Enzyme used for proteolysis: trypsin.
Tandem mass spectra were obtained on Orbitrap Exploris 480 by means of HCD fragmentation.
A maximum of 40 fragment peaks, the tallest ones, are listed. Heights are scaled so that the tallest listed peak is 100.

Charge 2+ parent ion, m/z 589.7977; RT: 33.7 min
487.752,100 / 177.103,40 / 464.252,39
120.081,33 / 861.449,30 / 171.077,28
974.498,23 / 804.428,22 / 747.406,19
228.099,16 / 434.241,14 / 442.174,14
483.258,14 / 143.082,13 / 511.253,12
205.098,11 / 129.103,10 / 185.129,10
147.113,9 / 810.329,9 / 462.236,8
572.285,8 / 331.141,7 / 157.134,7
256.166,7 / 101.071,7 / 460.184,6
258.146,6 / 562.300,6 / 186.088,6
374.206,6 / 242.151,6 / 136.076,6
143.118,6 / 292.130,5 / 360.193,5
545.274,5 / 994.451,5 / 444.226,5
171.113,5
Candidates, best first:
#1 LAALFDGDGDGK, 0.40
#2 LGM(ox)NLMNELK, 0.25
The fragments do not clearly separate these candidates.
Observed mass: 1177.581 Da
Annotated peaks (first sequence): imm. F (120.081), y1-H2O (129.103), y1 (147.113), a2 (157.134), b2 (185.129), b3 (256.166), y8 (810.329), y10 (994.451)